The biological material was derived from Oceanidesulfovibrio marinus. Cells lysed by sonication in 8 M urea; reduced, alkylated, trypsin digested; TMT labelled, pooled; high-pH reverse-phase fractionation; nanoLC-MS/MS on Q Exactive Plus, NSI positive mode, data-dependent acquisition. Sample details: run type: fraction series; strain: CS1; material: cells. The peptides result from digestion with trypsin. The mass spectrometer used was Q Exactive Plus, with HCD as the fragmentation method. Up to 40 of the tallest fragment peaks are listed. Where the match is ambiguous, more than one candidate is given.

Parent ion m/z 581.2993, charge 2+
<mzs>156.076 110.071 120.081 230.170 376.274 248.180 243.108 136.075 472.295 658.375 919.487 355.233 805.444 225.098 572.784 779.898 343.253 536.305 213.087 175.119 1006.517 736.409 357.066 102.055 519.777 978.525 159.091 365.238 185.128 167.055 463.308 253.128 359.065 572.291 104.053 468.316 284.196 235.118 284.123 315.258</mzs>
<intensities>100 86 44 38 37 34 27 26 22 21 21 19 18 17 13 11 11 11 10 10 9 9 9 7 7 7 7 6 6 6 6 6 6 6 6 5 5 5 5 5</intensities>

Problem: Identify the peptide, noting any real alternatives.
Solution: {"[TMT6plex]-LEWFNSH": "99%"}

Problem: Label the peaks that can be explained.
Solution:
* 156.076 = y1
* 243.108 = y2
* 343.253 = b1
* 472.295 = b2
* 658.375 = b3
* 805.444 = b4
* 919.487 = b5
* 1006.517 = b6
* 225.098 = y2-H2O
* 315.258 = a1
* 978.525 = a6
* 572.291 = precursor-H2O²⁺
* 572.784 = precursor-NH3²⁺
* 102.055 = imm E
* 110.071 = imm H
* 120.081 = imm F
* 159.091 = imm W
* 230.170 = cleaved tag

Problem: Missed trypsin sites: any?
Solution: No missed cleavages.

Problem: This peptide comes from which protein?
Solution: N-acetyltransferase (DQK91_17395, A0A6P1ZCP2), residues 44 to 50 (shared; other genes: 1).

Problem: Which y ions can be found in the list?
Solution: y1 and y2.